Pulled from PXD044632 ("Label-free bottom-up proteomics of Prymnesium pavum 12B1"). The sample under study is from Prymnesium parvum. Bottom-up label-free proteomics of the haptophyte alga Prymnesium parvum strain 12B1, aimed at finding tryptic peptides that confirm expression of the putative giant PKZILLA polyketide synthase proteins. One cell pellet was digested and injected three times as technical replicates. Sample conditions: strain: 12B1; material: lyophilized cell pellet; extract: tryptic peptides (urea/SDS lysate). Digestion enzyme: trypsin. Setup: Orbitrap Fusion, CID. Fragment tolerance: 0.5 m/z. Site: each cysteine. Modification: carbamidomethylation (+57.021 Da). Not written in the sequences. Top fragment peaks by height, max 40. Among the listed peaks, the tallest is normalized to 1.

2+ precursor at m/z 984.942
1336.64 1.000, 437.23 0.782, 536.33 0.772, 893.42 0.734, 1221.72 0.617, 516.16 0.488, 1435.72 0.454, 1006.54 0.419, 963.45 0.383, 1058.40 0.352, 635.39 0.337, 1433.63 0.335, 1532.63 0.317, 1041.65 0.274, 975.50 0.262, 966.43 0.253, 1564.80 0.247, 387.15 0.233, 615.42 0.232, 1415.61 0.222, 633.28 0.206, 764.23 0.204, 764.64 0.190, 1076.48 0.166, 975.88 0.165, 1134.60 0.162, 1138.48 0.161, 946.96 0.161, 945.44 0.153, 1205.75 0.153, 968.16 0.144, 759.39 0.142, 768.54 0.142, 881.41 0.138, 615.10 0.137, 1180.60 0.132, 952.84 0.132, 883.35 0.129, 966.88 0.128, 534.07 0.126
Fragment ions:
- y3, 437.23
- y4, 536.33
- y5, 635.39
- y7, 893.42
- y8, 1006.54
- y9, 1134.60
- y10, 1221.72
- y11, 1336.64
- y12, 1435.72
- y13, 1564.80
- b4, 534.07
- b5, 633.28
- b8, 963.45
- b9, 1076.48
- b12, 1433.63
- b13, 1532.63
- b3-18, 387.15
- b4-18, 516.16
- b8-18, 945.44
- b9-18, 1058.40
- b12-18, 1415.61
- precursor-18^2, 975.88
ID: EM(+15.99)QEVDSQIEEVVFDR (99%)
Mods: oxidation on M2
Chemical formula: C82H129N21O33S
Matched intensity: 74%
Cleavages seen: 10 of 15
Source protein: Mitochondrial-processing peptidase subunit beta (AB1Y20_022992, A0AB34JEX8)
Protein positions: 149-164
Organism: Prymnesium parvum
Precursor neutral mass: 1967.869 Da